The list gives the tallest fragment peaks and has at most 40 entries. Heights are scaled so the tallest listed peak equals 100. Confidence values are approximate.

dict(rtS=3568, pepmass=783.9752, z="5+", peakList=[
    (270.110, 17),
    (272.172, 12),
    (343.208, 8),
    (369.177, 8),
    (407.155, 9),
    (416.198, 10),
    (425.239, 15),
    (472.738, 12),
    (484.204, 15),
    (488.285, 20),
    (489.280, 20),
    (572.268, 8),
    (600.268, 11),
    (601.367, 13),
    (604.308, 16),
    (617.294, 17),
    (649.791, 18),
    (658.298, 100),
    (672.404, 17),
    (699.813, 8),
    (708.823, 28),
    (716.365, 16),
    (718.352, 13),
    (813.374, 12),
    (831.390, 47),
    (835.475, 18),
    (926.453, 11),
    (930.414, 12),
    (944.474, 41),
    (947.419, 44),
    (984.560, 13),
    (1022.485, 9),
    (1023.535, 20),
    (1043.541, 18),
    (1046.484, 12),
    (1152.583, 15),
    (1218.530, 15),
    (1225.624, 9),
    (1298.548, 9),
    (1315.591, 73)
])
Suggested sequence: QYDPIVDLVQGVTADNYFGSVFATPGDVDNNDNSLR
Probability correct: 0.90
PTMs: none | Elemental formula: C171H255N45O61 | Monoisotopic mass: 3914.8235 Da | Backbone bonds with an ion: 14 of 35 | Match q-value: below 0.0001 | Protein: Porin (JAO13_04185, A0A8I1AM16) | Residues: 119-154 | Neutral mass: 3914.840 Da | Stretches of unproven order: Q1-D3, P4-I5, Q10-A23, G26-D27, D29-N30, N33-R36
Assignments:
int. PGD: 270.110
int. PGDV: 369.177
b3: 407.155
int. DPIV: 425.239
int. PGDVD: 484.204
y4: 489.280
b5-NH3: 600.268
y5: 604.308
b5: 617.294
y12-NH3(2+): 649.791
y12(2+): 658.298
y13-H2O(2+): 699.813
y13(2+): 708.823
b6: 716.365
y6: 718.352
b7-H2O: 813.374
b7: 831.390
b8-H2O: 926.453
b8: 944.474
y8: 947.419
b9: 1043.541
y9: 1046.484
y11: 1218.530
y12-NH3: 1298.548
y12: 1315.591

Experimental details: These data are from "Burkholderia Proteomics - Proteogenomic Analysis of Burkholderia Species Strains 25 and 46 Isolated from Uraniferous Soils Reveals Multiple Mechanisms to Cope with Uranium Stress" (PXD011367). The biological source of the sample is Burkholderia sp. H5.7(2011). Experimental condition: strain: SRS-46; genome: SAMN08567954; material: cells; treatment: untreated (no uranium); dose: 0 µM uranium; time: 1 day; medium: 4 M medium with 0.04% yeast extract. Peptides were generated by digestion with trypsin. Instrument of acquisition: Q Exactive.